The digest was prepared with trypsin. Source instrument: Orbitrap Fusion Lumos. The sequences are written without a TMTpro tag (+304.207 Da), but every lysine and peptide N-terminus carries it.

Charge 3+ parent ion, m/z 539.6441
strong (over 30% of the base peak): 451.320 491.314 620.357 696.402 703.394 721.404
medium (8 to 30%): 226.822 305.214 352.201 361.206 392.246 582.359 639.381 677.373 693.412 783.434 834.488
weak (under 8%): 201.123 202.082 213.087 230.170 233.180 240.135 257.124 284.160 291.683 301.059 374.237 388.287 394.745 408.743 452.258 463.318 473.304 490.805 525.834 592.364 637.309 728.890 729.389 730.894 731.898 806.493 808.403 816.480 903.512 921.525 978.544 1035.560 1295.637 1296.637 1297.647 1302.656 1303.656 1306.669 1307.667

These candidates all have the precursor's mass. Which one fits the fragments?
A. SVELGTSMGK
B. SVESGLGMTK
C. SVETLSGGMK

Candidate C. Matched b and y ions stand at 6 for A, 4 for B and 14 for C.

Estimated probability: 0.99
Peaks accounted for: int. LS = 201.123, int. SGG = 202.082, y2²⁺ = 291.683, whole tag = 305.214, b1 = 392.246, y1 = 451.320, a2 = 463.318, b2-H2O = 473.304, b2 = 491.314, y2 = 582.359, a3 = 592.364, b3 = 620.357, y3 = 639.381, a4 = 693.412, y4 = 696.402, b4-H2O = 703.394, b4 = 721.404, y5 = 783.434, a5 = 806.493, b5-H2O = 816.480, b5 = 834.488, b6-H2O = 903.512, b6 = 921.525, b7 = 978.544, b8 = 1035.560